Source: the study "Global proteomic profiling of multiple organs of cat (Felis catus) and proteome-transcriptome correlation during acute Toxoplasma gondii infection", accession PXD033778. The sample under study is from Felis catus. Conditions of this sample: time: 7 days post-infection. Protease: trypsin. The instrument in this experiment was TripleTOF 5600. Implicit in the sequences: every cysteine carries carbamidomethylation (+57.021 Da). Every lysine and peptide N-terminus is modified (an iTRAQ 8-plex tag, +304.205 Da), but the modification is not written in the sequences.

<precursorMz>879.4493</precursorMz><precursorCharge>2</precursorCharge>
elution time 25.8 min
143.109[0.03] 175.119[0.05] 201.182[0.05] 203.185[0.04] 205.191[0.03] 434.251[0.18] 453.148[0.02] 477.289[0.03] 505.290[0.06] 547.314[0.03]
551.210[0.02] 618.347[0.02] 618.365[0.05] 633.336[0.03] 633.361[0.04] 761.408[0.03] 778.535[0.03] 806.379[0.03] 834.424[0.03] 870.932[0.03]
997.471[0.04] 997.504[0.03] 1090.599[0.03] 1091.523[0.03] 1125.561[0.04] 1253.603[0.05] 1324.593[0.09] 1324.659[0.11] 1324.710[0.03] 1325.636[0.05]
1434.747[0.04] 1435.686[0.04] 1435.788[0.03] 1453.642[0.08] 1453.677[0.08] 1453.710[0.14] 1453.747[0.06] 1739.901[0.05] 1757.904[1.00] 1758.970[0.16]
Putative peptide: EAQQYSEALASTR, high, 99%
Theoretical neutral mass: 1756.8898 Da
Precursor mass error: -3.3 ppm
Intensity explained: 25%
Bond coverage: 9 of 12
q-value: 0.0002
Protein: GLI pathosis related 2 (GLIPR2, A0ABI7WYC5)
Location: 38-50
Protein's organism: Felis catus
Ion assignments:
- 175.119: y1
- 434.251: b1
- 477.289: a2
- 505.290: b2
- 547.314: y5
- 618.365: y6
- 633.361: b3
- 761.408: b4
- 834.424: y8
- 870.932: prec-NH3(2+)
- 997.504: y9
- 1125.561: y10
- 1253.603: y11
- 1324.659: b9